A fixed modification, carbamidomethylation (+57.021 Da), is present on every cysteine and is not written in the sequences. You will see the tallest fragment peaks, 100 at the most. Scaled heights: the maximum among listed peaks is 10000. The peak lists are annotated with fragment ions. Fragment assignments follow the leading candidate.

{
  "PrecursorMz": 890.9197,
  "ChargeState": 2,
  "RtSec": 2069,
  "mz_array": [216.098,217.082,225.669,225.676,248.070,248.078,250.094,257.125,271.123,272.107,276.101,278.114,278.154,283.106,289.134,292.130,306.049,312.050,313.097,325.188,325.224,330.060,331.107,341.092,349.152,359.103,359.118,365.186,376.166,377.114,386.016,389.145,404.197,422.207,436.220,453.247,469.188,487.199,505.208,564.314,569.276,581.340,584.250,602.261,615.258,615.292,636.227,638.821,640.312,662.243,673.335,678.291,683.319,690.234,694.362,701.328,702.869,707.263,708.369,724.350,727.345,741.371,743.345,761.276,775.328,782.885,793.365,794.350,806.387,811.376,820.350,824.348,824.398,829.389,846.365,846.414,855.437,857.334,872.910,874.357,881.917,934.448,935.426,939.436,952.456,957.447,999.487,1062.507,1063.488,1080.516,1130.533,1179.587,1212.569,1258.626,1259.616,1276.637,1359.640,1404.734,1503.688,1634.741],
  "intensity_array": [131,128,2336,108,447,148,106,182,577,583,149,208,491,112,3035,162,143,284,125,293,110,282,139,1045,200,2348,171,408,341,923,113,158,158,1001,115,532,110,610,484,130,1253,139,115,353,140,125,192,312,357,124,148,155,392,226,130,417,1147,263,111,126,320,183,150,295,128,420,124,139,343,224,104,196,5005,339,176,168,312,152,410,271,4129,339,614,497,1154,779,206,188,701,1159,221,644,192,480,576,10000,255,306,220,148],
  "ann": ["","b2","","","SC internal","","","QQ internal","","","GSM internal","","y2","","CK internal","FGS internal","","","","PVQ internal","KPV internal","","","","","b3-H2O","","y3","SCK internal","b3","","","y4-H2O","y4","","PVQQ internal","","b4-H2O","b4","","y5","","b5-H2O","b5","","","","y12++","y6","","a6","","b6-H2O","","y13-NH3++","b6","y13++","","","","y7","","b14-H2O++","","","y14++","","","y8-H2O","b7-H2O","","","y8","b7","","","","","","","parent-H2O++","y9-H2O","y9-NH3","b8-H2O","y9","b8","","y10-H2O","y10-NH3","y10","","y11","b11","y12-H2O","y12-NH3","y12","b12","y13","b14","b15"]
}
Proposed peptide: ESCKPVQQPSAFGSMK (confidence 99%)
PTMs: only the fixed ones; Molecular formula: C75H121N21O25S2; Theoretical neutral mass: 1779.8284 Da; Precursor mass error: -2.0 ppm; Matched intensity: 79%; Cleavages seen: 14 of 15; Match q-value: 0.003; Measured neutral mass: 1779.825 Da; Cleavage: one end was not made by the enzyme; Order not shown by the fragments: E1-S2

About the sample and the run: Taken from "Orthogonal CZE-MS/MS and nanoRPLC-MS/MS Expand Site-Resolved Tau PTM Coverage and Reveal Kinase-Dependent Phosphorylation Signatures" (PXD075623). The specimen is from Homo sapiens. FASP digestion: DTT reduction, iodoacetamide alkylation, overnight trypsin; CZE-MS/MS or nanoRPLC (C18, 70 min gradient) coupled to Orbitrap Exploris 480, DDA; search with variable phosphorylation, ptmRS localization. Recorded for this sample: material: recombinant tau protein, isoform 0N3R; treatment: GSK3β kinase. The peptides result from digestion with trypsin. These are HCD spectra acquired on Orbitrap Exploris 480.